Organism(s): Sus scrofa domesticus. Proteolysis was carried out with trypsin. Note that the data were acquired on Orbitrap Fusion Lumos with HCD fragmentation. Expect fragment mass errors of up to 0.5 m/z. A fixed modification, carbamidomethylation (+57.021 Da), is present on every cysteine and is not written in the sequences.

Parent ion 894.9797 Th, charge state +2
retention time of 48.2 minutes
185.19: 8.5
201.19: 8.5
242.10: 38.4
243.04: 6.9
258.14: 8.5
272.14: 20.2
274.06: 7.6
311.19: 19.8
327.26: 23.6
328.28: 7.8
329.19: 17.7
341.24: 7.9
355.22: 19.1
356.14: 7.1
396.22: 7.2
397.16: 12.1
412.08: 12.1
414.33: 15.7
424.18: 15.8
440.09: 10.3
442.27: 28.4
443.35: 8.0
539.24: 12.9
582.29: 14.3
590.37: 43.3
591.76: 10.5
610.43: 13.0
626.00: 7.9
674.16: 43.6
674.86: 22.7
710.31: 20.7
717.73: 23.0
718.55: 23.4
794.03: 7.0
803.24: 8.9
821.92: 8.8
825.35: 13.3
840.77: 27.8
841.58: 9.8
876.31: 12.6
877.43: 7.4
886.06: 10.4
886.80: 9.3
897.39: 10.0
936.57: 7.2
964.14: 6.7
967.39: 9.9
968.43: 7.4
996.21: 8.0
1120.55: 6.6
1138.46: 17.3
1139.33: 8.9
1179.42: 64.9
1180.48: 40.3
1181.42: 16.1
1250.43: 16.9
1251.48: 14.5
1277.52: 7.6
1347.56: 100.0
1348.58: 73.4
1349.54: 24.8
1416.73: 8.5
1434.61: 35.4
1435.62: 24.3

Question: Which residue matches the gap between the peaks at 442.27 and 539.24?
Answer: The residue mass of proline (P) is 97.05, which matches the gap of 96.97.

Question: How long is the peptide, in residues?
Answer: 20 residues long.

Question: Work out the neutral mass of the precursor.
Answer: From (m/z − 1.00728) × 2 we get 1787.945 Da.

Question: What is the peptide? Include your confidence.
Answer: LAGLSPAPDAADGGLAGAVR[Label:13C(6)15N(4)], 0.99

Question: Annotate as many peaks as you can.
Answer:
  412.08 y4
  710.31 y8
  825.35 y9
  967.39 y11
  1179.42 y13
  590.37 y13^2
  1250.43 y14
  626.00 y14^2
  1347.56 y15
  674.16 y15^2
  1434.61 y16
  717.73 y16^2
  242.10 b3
  442.27 b5
  539.24 b6
  610.43 b7
  424.18 b5-H2O
  327.26 a4
  582.29 a7
  936.57 a11
  185.19 y1 or b2
  355.22 y3 or b4
  1416.73 b17-H2O or y16-H2O
  886.06 p-H2O^2
  443.35 b5 isotope
  968.43 y11 isotope
  1180.48 y13 isotope
  1251.48 y14 isotope
  1348.58 y15 isotope
  1435.62 y16 isotope

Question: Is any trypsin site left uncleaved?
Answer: There are none.

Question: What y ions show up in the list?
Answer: y4, y8, y9, y11, y13, y14, y15 and y16.